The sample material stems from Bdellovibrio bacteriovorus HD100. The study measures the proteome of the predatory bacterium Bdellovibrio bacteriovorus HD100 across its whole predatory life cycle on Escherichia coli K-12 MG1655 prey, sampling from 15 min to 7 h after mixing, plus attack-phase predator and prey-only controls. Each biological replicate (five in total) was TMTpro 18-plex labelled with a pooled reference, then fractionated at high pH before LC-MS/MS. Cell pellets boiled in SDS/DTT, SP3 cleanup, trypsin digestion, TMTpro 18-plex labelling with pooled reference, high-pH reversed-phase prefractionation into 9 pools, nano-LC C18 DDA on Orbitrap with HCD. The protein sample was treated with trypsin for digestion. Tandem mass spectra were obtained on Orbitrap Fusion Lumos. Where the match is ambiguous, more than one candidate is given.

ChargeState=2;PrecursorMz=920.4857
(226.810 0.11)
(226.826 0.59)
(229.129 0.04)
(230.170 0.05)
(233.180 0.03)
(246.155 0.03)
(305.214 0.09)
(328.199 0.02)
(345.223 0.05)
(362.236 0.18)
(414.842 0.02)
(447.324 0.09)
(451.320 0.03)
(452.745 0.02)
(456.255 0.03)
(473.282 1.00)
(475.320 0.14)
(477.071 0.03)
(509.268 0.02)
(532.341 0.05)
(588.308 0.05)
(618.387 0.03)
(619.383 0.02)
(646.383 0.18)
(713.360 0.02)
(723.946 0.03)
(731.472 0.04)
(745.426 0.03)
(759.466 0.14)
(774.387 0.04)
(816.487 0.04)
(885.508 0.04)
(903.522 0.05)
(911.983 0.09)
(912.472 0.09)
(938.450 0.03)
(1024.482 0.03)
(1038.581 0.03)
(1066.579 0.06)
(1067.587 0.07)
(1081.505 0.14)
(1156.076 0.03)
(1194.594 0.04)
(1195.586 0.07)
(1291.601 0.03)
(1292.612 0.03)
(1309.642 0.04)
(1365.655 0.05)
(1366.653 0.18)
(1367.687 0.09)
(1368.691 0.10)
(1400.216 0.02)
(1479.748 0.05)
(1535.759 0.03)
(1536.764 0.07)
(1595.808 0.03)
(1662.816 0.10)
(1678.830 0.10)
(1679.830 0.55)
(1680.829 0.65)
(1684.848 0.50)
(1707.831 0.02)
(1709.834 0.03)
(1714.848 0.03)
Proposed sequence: [TMTpro]-GIGNIGSYWDGAVAR
Posterior probability: 0.99
PTMs: a TMTpro tag on the N-terminus; Molecular formula: C76[13C]7H127N21[15N]2O24; Monoisotopic mass: 1838.9600 Da; Error: -1.7 ppm; Intensity explained: 44%; Bond coverage: 12 of 14; Protein match: Uncharacterized protein (Bd1160, Q6MNS7); Position in protein: 275-289; Species: Bdellovibrio bacteriovorus; Neutral mass: 1838.957 Da
Fragment matches:
| m/z | ion |
|---|---|
| 246.155 | y2 |
| 345.223 | y3 |
| 473.282 | y5 |
| 588.308 | y6 |
| 774.387 | y7 |
| 1024.482 | y9 |
| 1081.505 | y10 |
| 1194.594 | y11 |
| 1365.655 | y13 |
| 362.236 | b1 |
| 475.320 | b2 |
| 532.341 | b3 |
| 646.383 | b4 |
| 759.466 | b5 |
| 816.487 | b6 |
| 903.522 | b7 |
| 1066.579 | b8 |
| 1367.687 | b10 |
| 229.129 | y2-NH3 |
| 328.199 | y3-NH3 |
| 456.255 | y5-NH3 |
| 1291.601 | y12-NH3 |
| 885.508 | b7-H2O |
| 447.324 | a2 |
| 618.387 | a4 |
| 731.472 | a5 |
| 305.214 | intact tag |
| 1067.587 | b8 13C |
| 1292.612 | y12-NH3 13C |
| 1368.691 | b10 13C |